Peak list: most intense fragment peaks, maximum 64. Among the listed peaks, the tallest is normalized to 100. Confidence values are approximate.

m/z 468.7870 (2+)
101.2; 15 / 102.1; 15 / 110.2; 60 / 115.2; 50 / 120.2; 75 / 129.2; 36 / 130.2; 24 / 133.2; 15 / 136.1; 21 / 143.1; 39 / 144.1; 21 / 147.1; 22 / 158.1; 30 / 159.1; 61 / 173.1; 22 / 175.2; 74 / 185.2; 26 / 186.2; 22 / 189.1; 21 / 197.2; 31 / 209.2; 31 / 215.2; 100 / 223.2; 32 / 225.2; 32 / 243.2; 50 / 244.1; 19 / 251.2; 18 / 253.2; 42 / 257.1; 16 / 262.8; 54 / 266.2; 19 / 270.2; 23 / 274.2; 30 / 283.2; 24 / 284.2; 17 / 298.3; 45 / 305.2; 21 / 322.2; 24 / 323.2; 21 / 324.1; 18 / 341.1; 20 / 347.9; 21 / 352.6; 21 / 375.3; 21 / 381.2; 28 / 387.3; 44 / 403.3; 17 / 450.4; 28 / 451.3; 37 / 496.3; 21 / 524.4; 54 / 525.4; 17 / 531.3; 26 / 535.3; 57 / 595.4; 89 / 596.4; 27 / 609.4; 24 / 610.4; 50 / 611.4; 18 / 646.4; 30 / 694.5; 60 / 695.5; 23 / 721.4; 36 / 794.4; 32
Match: ELVAHIVR
Confidence: firm, 99%
Molecular formula: C42H73N13O11; Calculated mass: 935.5553 Da; Share of listed intensity explained: 38%; Precursor neutral mass: 935.559 Da; Order not fixed by the main ion series: E1-L2
Matched peaks: 175.2 = y1, 274.2 = y2, 387.3 = y3, 524.4 = y4, 262.8 = y4^2, 595.4 = y5, 298.3 = y5^2, 694.5 = y6, 347.9 = y6^2, 243.2 = b2, 257.1 = y2-NH3, 225.2 = b2-H2O, 102.1 = a1, 215.2 = a2, 110.2 = H immonium, 525.4 = y4 iso1, 596.4 = y5 iso1, 695.5 = y6 iso1

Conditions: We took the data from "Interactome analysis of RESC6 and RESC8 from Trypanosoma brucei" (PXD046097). Source species: Trypanosoma brucei. Sample conditions: strain: procyclic form 29-13; material: mitochondrial extract; extract: streptavidin pulldown of biotinylated proteins; genotype: RESC8-TurboID, RESC14 RNAi. Protein digestion was performed with trypsin. Instrument = Orbitrap Fusion Lumos; fragmentation = HCD. MS2 resolution: low (0.5 m/z tolerance).